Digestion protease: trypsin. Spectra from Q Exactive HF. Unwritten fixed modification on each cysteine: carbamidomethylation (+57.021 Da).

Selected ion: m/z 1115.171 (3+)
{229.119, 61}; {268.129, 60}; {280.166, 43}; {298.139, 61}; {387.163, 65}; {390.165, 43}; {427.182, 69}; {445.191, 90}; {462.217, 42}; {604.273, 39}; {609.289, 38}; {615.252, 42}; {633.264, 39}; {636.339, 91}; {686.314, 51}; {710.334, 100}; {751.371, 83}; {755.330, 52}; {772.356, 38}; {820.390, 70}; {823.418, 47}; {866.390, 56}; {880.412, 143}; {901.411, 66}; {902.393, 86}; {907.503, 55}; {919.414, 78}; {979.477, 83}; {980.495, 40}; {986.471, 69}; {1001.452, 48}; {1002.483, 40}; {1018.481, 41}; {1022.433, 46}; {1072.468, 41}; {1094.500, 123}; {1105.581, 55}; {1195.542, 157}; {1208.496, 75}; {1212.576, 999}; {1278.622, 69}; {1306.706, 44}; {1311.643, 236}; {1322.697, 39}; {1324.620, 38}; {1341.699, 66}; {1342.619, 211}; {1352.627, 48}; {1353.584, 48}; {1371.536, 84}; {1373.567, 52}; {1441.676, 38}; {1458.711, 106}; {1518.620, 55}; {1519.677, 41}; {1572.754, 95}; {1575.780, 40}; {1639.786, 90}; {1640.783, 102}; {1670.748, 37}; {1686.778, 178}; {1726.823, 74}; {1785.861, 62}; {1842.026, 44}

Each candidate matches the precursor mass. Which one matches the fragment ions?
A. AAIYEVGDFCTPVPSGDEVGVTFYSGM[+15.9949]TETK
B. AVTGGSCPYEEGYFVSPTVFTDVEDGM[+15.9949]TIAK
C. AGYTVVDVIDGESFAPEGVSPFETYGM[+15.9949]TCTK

B; AVTGGSCPYEEGYFVSPTVFTDVEDGM[+15.9949]TIAK.

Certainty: almost certain
Ions assigned:
636.34,y6
751.37,y7
880.41,y8
979.48,y9
1094.50,y10
1195.54,y11
1342.62,y12
1441.68,y13
1639.79,y15
820.39,y15²⁺
1726.82,y16
633.26,b7
1022.43,b10
1208.50,b12
1371.54,b13
1518.62,b14
1278.62,y12-CH4SO
1324.62,y12-H2O
1575.78,y15-CH4SO
615.25,b7-H2O
390.17,int PYE
445.19,int TDVE
1640.78,y15 M+1